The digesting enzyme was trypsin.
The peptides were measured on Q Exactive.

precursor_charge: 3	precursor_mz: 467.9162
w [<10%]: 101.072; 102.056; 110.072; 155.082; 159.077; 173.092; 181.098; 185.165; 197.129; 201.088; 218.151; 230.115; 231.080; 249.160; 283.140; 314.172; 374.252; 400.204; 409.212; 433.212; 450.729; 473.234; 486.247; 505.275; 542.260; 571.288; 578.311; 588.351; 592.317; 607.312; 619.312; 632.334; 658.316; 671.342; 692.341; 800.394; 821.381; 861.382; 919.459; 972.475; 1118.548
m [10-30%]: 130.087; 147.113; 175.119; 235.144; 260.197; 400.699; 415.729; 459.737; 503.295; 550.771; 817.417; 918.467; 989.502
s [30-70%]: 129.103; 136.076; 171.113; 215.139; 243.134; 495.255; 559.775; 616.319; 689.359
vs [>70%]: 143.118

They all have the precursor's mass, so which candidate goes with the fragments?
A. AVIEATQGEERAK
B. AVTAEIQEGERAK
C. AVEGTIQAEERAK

It's A: AVIEATQGEERAK. How many b and y ions does each candidate match? 16 for A, 9 for B and 7 for C.

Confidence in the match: almost certain, 99%
Peak labels: imm Q 101.072; imm E 102.056; y1-H2O 129.103; y1-NH3 130.087; a2 143.118; y1 147.113; internal AT-H2O 155.082; b2 171.113; internal AT 173.092; internal EA 201.088; internal IE-CO 215.139; y2 218.151; internal TQ 230.115; internal IE 243.134; internal IEA 314.172; y3 374.252; y7-H2O^2 400.204; y7-NH3^2 400.699; y7^2 409.212; y8-H2O^2 450.729; y8^2 459.737; y9-H2O^2 486.247; y9^2 495.255; y4 503.295; y10-H2O^2 550.771; y10^2 559.775; y11-H2O^2 607.312; y11^2 616.319; b12-H2O^2 619.312; y5 632.334; y6 689.359; y7-NH3 800.394; y7 817.417; y8 918.467; y9-NH3 972.475; y9 989.502; y10 1118.548